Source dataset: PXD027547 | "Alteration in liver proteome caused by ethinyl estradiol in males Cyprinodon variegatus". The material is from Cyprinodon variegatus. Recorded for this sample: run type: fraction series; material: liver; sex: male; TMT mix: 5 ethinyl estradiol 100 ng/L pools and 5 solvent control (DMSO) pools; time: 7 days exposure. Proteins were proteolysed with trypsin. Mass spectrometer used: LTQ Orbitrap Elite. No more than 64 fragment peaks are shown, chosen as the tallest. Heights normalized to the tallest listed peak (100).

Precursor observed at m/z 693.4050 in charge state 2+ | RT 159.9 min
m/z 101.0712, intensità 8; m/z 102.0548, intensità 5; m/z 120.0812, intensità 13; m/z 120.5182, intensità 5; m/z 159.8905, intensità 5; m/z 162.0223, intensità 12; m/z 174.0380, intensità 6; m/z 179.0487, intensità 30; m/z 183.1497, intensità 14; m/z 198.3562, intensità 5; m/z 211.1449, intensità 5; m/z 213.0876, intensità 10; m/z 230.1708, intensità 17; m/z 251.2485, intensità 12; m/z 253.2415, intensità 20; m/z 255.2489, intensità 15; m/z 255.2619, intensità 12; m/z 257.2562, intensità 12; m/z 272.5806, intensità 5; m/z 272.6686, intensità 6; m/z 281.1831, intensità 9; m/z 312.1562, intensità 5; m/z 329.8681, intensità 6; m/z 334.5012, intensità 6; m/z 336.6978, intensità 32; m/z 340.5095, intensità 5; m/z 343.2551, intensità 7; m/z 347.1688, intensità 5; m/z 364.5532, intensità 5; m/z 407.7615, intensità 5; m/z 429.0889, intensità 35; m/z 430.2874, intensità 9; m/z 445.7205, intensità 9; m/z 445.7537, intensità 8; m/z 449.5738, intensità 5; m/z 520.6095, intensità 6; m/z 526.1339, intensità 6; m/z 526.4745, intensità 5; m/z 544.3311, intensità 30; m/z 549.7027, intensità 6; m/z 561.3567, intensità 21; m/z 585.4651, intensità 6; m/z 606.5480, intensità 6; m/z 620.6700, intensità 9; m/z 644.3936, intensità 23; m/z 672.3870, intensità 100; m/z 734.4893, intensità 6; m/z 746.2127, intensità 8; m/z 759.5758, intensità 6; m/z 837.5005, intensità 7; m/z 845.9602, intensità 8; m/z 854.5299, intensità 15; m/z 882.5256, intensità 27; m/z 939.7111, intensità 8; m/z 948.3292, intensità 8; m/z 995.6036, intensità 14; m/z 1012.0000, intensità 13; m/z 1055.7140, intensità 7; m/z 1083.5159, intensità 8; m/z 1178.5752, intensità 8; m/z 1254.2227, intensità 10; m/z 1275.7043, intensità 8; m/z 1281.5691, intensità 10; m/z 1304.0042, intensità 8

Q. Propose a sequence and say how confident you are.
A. {"[TMT6plex]-LSNQPILLVC[Carbamidomethyl]": 0.99}

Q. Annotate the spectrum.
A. 101.0712: Q immonium, 179.0487: y(1), 230.1708: intact tag, 343.2551: b(1), 430.2874: b(2), 544.3311: b(3), 644.3936: a(4), 672.3870: b(4), 854.5299: a(6), 882.5256: b(6), 995.6036: b(7)

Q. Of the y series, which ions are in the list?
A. y1.